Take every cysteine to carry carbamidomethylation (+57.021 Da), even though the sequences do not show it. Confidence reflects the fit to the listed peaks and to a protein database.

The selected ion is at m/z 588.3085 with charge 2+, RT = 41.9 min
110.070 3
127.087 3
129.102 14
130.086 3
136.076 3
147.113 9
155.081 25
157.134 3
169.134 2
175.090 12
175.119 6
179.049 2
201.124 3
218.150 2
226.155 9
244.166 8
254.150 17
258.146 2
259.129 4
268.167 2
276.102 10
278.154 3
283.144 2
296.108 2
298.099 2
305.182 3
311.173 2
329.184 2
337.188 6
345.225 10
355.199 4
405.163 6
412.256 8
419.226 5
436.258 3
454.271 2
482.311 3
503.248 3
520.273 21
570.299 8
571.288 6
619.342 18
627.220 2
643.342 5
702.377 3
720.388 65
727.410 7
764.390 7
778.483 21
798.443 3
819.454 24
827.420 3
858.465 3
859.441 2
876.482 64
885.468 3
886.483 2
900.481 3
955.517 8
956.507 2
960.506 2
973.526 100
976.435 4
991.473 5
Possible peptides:
1) MAPGVTVTNSAK, confident
PTMs: none
Calculated mass: 1174.6016 Da
Precursor error: +0.7 ppm
Intensity explained: 69%
Backbone bonds with an ion: 10 of 11
Protein match: Large ribosomal subunit protein uL6 (g.2060, A0A1B6G3Q1)
Location: 126-137
Residues whose order the peaks leave open: M1-A2
Fragment annotation: y10 = 973.53; y7 = 720.39; y9 = 876.48; int(PG) = 155.08; y8 = 819.45; y5 = 520.27; y6 = 619.34; int(PGV) = 254.15; y1-H2O = 129.10; a2 = 175.09; y1 = 147.11; y10-H2O = 955.52; y4 = 419.23; int(PGVT) = 355.20; y2-NH3 = 201.12; y3 = 305.18; int(PG-CO) = 127.09; y9-H2O = 858.47; y1-NH3 = 130.09; y5-NH3 = 503.25; y7-H2O = 702.38; y2 = 218.15; int(GVT) = 258.15; y10-NH3 = 956.51

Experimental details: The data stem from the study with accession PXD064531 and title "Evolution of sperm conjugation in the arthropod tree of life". Enzymatic digestion was performed using trypsin. Acquisition was done on Orbitrap Fusion Lumos.